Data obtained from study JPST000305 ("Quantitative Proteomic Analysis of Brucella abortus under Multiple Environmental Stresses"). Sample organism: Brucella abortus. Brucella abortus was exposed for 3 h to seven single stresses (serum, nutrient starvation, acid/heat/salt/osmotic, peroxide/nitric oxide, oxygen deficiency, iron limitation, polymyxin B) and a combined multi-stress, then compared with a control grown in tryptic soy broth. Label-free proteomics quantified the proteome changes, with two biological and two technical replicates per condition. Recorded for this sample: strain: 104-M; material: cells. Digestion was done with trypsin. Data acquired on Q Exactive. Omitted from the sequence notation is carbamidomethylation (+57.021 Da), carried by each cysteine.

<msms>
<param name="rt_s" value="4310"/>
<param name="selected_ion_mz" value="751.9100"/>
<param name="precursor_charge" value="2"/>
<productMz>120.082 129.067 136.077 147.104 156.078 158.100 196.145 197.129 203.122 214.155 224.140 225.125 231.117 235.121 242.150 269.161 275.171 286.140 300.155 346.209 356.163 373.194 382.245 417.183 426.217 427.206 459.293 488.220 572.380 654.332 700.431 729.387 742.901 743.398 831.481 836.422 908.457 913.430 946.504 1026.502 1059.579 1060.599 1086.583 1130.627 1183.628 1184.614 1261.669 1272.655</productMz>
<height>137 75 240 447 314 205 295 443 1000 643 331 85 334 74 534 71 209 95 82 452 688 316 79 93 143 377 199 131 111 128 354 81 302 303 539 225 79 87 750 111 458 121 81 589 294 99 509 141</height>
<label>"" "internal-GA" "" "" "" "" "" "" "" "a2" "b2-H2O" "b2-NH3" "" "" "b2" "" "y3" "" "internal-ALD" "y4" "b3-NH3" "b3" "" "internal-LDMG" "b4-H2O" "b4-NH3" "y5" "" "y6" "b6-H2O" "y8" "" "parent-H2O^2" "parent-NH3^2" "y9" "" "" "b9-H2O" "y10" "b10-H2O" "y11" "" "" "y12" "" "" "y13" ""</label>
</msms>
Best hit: QLMALDMGALIAGAK
P(correct): 0.99
Mods: none
Molecular formula: C65H115N17O19S2
Calculated mass: 1501.7997 Da
Share of listed intensity explained: 63%
Bond coverage: 10 of 14
Species: Brucella abortus
Precursor neutral mass: 1501.805 Da
Order not shown by the fragments: Q1-L2, G8-A9, G13-K15